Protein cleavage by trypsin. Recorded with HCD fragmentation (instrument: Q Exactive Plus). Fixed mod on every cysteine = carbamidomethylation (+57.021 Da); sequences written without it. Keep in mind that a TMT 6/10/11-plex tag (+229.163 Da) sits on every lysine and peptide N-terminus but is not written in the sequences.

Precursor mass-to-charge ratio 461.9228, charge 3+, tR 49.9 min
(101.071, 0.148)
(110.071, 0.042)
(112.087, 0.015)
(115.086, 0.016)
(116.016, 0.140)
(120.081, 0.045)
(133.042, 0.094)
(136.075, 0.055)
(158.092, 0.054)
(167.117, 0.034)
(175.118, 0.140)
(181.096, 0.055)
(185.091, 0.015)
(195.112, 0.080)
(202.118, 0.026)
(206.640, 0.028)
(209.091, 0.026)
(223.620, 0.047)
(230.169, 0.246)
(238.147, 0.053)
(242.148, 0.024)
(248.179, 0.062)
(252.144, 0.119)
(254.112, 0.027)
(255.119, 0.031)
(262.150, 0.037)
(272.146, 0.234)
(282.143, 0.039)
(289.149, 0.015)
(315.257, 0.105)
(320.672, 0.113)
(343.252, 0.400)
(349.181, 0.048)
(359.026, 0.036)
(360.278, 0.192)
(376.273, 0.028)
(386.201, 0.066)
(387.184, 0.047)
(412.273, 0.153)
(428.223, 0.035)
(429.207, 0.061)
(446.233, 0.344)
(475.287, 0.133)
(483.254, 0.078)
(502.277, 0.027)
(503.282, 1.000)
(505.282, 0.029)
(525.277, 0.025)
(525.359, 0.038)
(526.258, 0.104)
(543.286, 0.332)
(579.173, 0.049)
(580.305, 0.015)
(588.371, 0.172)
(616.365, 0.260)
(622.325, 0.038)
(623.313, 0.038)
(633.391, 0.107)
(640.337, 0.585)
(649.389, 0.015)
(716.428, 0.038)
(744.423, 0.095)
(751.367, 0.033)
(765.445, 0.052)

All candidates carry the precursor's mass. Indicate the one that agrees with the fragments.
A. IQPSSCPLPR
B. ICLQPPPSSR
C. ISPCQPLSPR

Answer B: ICLQPPPSSR.

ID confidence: firm
Marked peaks: 175.118 -> y1, 262.150 -> y2, 349.181 -> y3, 446.233 -> y4, 223.620 -> y4++, 543.286 -> y5, 272.146 -> y5++, 640.337 -> y6, 320.672 -> y6++, 343.252 -> b1, 503.282 -> b2, 616.365 -> b3, 744.423 -> b4, 158.092 -> y1-NH3, 428.223 -> y4-H2O, 429.207 -> y4-NH3, 525.277 -> y5-H2O, 526.258 -> y5-NH3, 622.325 -> y6-H2O, 623.313 -> y6-NH3, 751.367 -> y7-NH3, 315.257 -> a1, 475.287 -> a2, 588.371 -> a3, 716.428 -> a4, 167.117 -> PP-CO internal, 185.091 -> PS internal, 195.112 -> PP internal, 242.148 -> LQ internal, 282.143 -> PPS internal, 101.071 -> Q immonium, 112.087 -> R-NH3 immonium, 133.042 -> C(cam) immonium, 230.169 -> tag ion